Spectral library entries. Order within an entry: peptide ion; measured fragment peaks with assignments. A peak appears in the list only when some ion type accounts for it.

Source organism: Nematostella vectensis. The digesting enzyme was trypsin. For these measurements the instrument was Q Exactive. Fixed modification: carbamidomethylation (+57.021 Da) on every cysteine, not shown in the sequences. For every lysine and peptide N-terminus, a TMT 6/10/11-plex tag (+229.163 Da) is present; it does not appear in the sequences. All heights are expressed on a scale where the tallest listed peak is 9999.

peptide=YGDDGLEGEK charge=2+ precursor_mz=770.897
1165.515   1155 (b9) / 1148.560   1660 (y9) / 1137.517   435 (a9) / 1091.538   298 (y8) / 1036.476   532 (b8) / 979.453   1841 (b7)
976.511   2147 (y7) / 958.502   223 (y7-H2O) / 951.457   446 (a7) / 861.484   4775 (y6) / 850.411   1123 (b6) / 843.474   166 (y6-H2O)
822.414   848 (a6) / 804.464   372 (y5) / 691.379   1348 (y4) / 680.306   5585 (b4) / 673.367   205 (y4-H2O) / 565.280   3596 (b3)
562.337   3305 (y3) / 505.316   490 (y2) / 450.253   554 (b2) / 393.232   2012 (b1) / 376.274   2881 (y1) / 365.237   1222 (a1)
230.169   9999 (intact tag)
ID confidence: high, 99%

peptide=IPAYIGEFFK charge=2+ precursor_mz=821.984
1300.707   9279 (y9) / 1282.694   348 (y9-H2O) / 1203.655   676 (y8) / 1132.618   1229 (y7) / 1120.616   310 (b8) / 973.548   546 (b7)
969.555   2206 (y6) / 856.471   4335 (y5) / 799.449   886 (y4) / 787.485   1102 (b5) / 674.402   2037 (b4) / 670.408   2295 (y3)
646.408   413 (a4) / 631.304   593 (internal PAYIGE) / 523.341   2030 (y2) / 511.341   866 (b3) / 445.241   359 (internal PAYI) / 440.305   356 (b2)
376.273   3430 (y1) / 343.252   9999 (b1) / 334.138   233 (internal GEF) / 332.159   2600 (internal PAY) / 315.257   9537 (a1) / 169.097   1970 (internal PA)
141.102   589 (internal PA-CO) / 136.075   582 (imm(Y)) / 120.080   1224 (imm(F))
ID confidence: high, 99%

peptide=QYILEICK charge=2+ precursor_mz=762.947
1167.659   2345 (y7) / 1149.623   456 (b7) / 1004.598   1755 (y6) / 989.582   1635 (b6) / 891.513   3248 (y5) / 876.499   3927 (b5)
848.504   434 (a5) / 778.430   2280 (y4) / 760.420   282 (y4-H2O) / 754.431   936 (precursor-NH3++) / 753.941   323 (precursor-H2O++) / 747.457   2345 (b4)
649.387   2475 (y3) / 634.373   3500 (b3) / 606.378   939 (a3) / 536.304   3388 (y2) / 521.290   4826 (b2) / 493.295   1110 (a2)
376.274   3852 (y1) / 358.227   5312 (b1) / 330.232   2236 (a1) / 243.133   299 (internal LE) / 230.169   9999 (intact tag) / 136.075   298 (imm(Y))
102.055   730 (imm(E)) / 101.071   491 (imm(Q))
ID confidence: high, 99%

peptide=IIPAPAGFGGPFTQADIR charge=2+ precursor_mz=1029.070
1714.883   274 (y17) / 1601.798   1949 (y16) / 1584.777   267 (y16-NH3) / 1504.750   209 (y15) / 1433.709   795 (y14) / 1265.618   400 (y12)
1208.596   148 (y11) / 1110.647   259 (b10) / 1061.533   402 (y10) / 1004.513   241 (y9) / 996.598   132 (b8) / 947.491   208 (y8)
717.361   194 (y14++) / 703.366   168 (y6) / 624.425   925 (b4) / 602.324   164 (y5) / 596.430   426 (a4) / 553.389   328 (b3)
456.336   6000 (b2) / 428.341   1323 (a2) / 403.229   157 (y3) / 343.252   9999 (b1) / 315.258   3842 (a1) / 288.201   5742 (y2)
271.175   239 (y2-NH3) / 230.169   5663 (intact tag) / 226.117   335 (internal PAG) / 211.143   146 (internal IP) / 183.148   134 (internal IP-CO) / 175.118   1431 (y1)
169.096   638 (internal PA) / 158.092   214 (y1-NH3) / 141.101   398 (internal PA-CO) / 120.080   272 (imm(F))
ID confidence: high, 99%

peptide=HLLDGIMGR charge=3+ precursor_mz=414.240
765.442   435 (b5) / 761.396   403 (y7) / 708.421   695 (b4) / 648.312   2641 (y6) / 630.301   209 (y6-H2O) / 593.396   193 (b3)
533.285   3464 (y5) / 480.312   3964 (b2) / 476.263   454 (y4) / 452.317   401 (a2) / 367.228   9999 (b1) / 363.180   2636 (y3)
346.153   1296 (y3-NH3) / 339.233   1238 (a1) / 297.201   123 (b3++) / 286.139   887 (internal LDG) / 240.660   489 (b2++) / 232.140   907 (y2)
230.169   2291 (intact tag) / 189.069   220 (internal MG) / 175.118   1616 (y1) / 158.092   925 (y1-NH3) / 157.108   116 (y1-H2O) / 112.087   338 (imm(R-NH3))
110.071   357 (imm(H)) / 104.053   526 (imm(M))
ID confidence: high, 99%